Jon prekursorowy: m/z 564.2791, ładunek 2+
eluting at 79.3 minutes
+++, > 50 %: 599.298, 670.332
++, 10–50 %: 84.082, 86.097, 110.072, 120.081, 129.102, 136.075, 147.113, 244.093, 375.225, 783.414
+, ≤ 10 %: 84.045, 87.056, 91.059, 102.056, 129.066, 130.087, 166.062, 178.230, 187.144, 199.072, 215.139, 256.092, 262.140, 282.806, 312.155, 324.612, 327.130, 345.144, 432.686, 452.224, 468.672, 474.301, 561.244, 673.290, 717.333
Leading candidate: AGDTLAFNYR
Estimated probability: 0.99
Could also be: n/a
Modified residues: none
Precursor error: +2.6 ppm
Cleavages seen: 6 of 9
Residues whose order the peaks leave open: A1-G2, N8-R10
Fragment ions: y(3) (452.224) | y(4) (599.298) | y(5) (670.332) | y(6) (783.414) | b(2) (129.066) | b(3) (244.093) | b(4) (345.144) | b(4)-H2O (327.130) | internal-TL-CO (187.144) | internal-TL (215.139) | immonium L/I (86.097) | immonium N (87.056) | immonium F (120.081) | immonium Y (136.075)

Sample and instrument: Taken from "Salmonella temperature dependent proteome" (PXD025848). Species sampled: Salmonella enterica subsp. enterica serovar Typhimurium str. 14028S. Experimental condition: strain: 14028s (NCTC 12023); genotype: wild type; material: whole cell lysate; treatment: growth temperature 20 °C; medium: LB medium. The protease used was trypsin. Instrument = Q Exactive.